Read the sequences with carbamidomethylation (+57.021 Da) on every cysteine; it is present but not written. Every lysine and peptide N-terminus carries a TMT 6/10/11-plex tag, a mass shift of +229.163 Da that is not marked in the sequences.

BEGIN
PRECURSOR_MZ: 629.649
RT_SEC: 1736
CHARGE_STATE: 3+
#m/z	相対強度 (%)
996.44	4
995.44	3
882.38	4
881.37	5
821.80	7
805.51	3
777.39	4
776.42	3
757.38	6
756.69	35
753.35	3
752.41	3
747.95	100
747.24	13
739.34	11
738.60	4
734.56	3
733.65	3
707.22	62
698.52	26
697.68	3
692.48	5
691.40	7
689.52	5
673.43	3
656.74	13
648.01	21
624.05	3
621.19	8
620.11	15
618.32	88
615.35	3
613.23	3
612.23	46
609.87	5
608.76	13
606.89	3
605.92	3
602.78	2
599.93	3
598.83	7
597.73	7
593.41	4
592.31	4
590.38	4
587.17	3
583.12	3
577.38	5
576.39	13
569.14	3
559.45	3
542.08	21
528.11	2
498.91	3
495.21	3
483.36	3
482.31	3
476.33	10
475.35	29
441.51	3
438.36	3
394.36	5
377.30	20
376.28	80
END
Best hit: SQFCENSNDTVK
Conf.: 99%
Close rivals: n/a
PTMs: only the fixed ones | Share of listed intensity explained: 42% | Bond coverage: 9 of 11 | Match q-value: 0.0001
Assigned peaks:
- y1, 376.28
- y1 isotope, 377.30
- y2, 475.35
- y2 isotope, 476.33
- b7++, 542.08
- y3, 576.39
- y3 isotope, 577.38
- b3, 592.31
- b9++, 656.74
- y4-H2O, 673.43
- y4, 691.40
- b10++, 707.22
- b11-H2O++, 747.24
- b4, 752.41
- b11++, 756.69
- y5, 805.51
- b5, 881.37
- b6, 995.44

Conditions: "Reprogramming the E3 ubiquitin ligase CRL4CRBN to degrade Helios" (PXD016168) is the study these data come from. Sample species: Homo sapiens. Sample details: run type: fraction series; strain: Jurkat; material: cells; health: T-cell acute lymphoblastic leukemia cell line; time: 4 hours; tmt channels: vehicle (DMSO) x3, ALV1 1 µM, ALV2 1 µM; fraction: 3. Digested with trypsin. For these measurements the instrument was Orbitrap Fusion Lumos and fragmentation was done by CID. Fragment masses are of low resolution, good to about 0.5 m/z.